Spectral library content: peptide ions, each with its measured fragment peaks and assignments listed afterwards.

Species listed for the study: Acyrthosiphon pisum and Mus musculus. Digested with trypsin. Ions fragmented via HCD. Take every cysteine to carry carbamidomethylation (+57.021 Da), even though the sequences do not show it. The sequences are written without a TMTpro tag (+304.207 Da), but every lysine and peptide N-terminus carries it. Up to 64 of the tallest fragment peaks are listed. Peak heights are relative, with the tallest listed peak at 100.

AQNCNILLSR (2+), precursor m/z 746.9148
110.071 2
112.087 1 imm(R-NH3)
148.524 2
148.636 4
148.747 2
158.092 1 y1-NH3+
169.133 1
175.119 9 y1+
178.053 3
210.025 4
230.170 6
245.124 2 y2-NH3+
262.151 3 y2+
275.081 1
305.215 3 whole tag
309.680 1
318.194 2
344.191 1
348.257 2 a1+
358.209 1 y3-NH3+
375.235 2 y3+
376.252 6 b1+
389.696 1
401.212 2
446.717 2
488.319 3 y4+
503.259 5
504.310 4 b2+
601.404 3 y5+
613.240 1
618.353 4 b3+
698.420 2 y6-NH3+
715.446 3 y6+
737.910 2 parent-H2O++
738.402 5 parent-NH3++
778.384 2 b4+
832.365 1
833.362 1
850.391 1
875.476 3 y7+
892.427 11 b5+
972.493 2 y8-NH3+
977.515 2 a6+
989.521 5 y8+
1005.511 8 b6+
1100.554 2 y9-NH3+
1117.579 7 y9+
1188.616 5
1231.681 1 b8+
1245.642 1
1263.660 10
1314.662 2
1318.683 4
1319.681 10
1320.681 12
1331.687 17
1334.699 2
1335.701 20
1336.702 61
1337.704 100
1359.681 1
1363.694 1
1364.698 4
1365.698 5
Conf.: very strong, 99%